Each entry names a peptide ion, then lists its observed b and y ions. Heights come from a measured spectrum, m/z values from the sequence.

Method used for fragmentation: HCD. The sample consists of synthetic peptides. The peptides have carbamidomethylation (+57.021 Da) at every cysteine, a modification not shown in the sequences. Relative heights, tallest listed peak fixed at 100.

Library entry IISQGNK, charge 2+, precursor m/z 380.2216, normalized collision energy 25
147.113	15 y1;
227.175	22 b2;
261.156	2 y2;
318.177	7 y3;
446.236	1 y4;
533.268	100 y5;
646.352	31 y6

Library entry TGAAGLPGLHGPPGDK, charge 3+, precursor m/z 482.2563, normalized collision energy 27
147.113	9 y1;
159.076	45 b2;
230.114	36 b3;
301.151	8 b4;
319.161	1 y3;
354.177	5 y7++;
358.172	2 b5;
416.214	3 y4;
439.230	28 y9++;
471.256	5 b6;
487.756	100 y10++;
513.267	6 y5;
515.277	1 b12++;
544.298	8 y11++;
563.804	1 b13++;
568.309	4 b7;
570.288	14 y6;
572.809	49 y12++;
592.315	1 b14++;
608.328	47 y13++;
643.846	22 y14++;
649.828	2 b15++;
672.357	18 y15++;
707.347	7 y7;
738.414	1 b9;
877.453	21 y9;
974.505	22 y10

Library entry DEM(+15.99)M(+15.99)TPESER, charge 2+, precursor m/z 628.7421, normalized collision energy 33
175.119	11 y1;
245.077	14 b2;
391.194	17 y3;
392.112	25 b3;
506.707	18 y8++;
617.289	100 y5;
718.337	41 y6;
865.372	26 y7

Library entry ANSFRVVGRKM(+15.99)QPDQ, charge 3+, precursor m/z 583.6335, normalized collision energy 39
147.076	100 y1;
186.087	40 b2;
262.103	30 y2;
273.119	12 b3;
288.648	3 b5++;
359.156	40 y3;
488.237	5 y8++;
494.278	15 b9++;
558.325	33 b10++;
576.289	16 b5;
587.306	4 y10++;
631.843	17 b11++;
665.356	4 y11++;
675.357	13 b6;
695.872	35 b12++;
738.891	4 y12++;
744.399	6 b13++;
774.426	7 b7;
801.912	29 b14++;
831.447	7 b8;
987.548	5 b9

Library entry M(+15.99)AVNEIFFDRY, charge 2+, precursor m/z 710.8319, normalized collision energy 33
182.081	3 y1;
219.080	67 b2;
318.148	58 b3;
338.182	29 y2;
374.177	1 y5++;
432.191	5 b4;
453.209	11 y3;
561.234	13 b5;
600.278	26 y4;
674.318	2 b6;
747.346	71 y5;
860.430	47 y6;
989.473	28 y7;
1103.516	100 y8;
1202.584	41 y9;
1273.621	11 y10

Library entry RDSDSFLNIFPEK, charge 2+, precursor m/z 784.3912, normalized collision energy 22
147.113	12 y1;
272.135	5 b2;
276.155	1 y2;
373.208	100 y3;
374.205	9 y6++;
411.193	1 b7++;
468.215	5 b8++;
474.194	25 b4;
520.277	27 y4;
524.757	8 b9++;
598.291	3 b10++;
633.361	3 y5;
646.817	1 b11++;
708.295	2 b6;
747.404	5 y6;
821.379	6 b7;
860.488	1 y7;
935.422	12 b8;
1048.506	21 b9;
1094.588	14 y9;
1195.574	62 b10;
1296.647	3 y11;
1421.670	6 b12

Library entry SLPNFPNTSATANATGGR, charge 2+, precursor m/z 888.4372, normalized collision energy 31
175.119	5 y1;
289.162	3 y3;
390.210	6 y4;
412.219	2 b4;
461.247	4 y5;
559.287	6 b5;
575.290	5 y6;
609.297	14 y13++;
646.327	6 y7;
682.831	18 y14++;
747.374	10 y8;
788.379	40 y16++;
818.411	11 y9;
905.444	14 y10;
1006.491	8 y11;
1120.534	11 y12;
1217.587	100 y13;
1364.655	8 y14

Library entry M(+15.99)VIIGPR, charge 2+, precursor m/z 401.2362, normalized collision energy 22
175.119	1 y1;
247.111	35 b2;
272.172	4 y2;
278.184	4 y5++;
329.193	43 y3;
360.195	42 b3;
442.277	72 y4;
473.279	5 b4;
555.361	100 y5;
654.430	9 y6

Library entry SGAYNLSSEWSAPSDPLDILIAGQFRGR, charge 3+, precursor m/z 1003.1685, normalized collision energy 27
145.061	4 b2;
175.119	15 y1;
216.098	20 b3;
360.699	5 y6++;
379.161	7 b4;
396.217	18 y7++;
493.204	13 b5;
509.301	10 y9++;
565.843	9 y10++;
606.288	33 b6;
623.357	6 y11++;
693.320	9 b7;
728.425	100 y13++;
780.352	5 b8;
791.427	5 y7;
877.981	95 y16++;
909.395	9 b9;
913.500	43 y17++;
957.016	75 y18++;
1050.055	43 y19++;
1114.577	25 y20++;
1130.679	6 y10;
1158.093	28 y21++;
1201.609	68 y22++;
1258.151	16 y23++

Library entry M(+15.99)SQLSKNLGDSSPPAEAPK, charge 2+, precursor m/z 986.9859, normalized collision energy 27
147.113	4 y1;
235.075	4 b2;
244.166	76 y2;
315.203	42 y3;
363.133	27 b3;
444.245	13 y4;
476.217	26 b4;
563.249	14 b5;
612.335	6 y6;
691.344	15 b6;
705.865	5 y14++;
709.388	100 y7;
749.381	6 y15++;
796.420	16 y8;
805.387	8 b7;
805.923	8 y16++;
865.407	8 b17++;
869.952	7 y17++;
883.452	58 y9;
913.468	6 y18++;
918.471	32 b8;
998.479	13 y10;
1055.500	59 y11;
1090.520	35 b10;
1168.584	31 y12;
1264.584	35 b12;
1282.627	62 y13;
1410.722	17 y14;
1497.754	31 y15;
1610.838	14 y16;
1658.769	14 b16;
1729.806	33 b17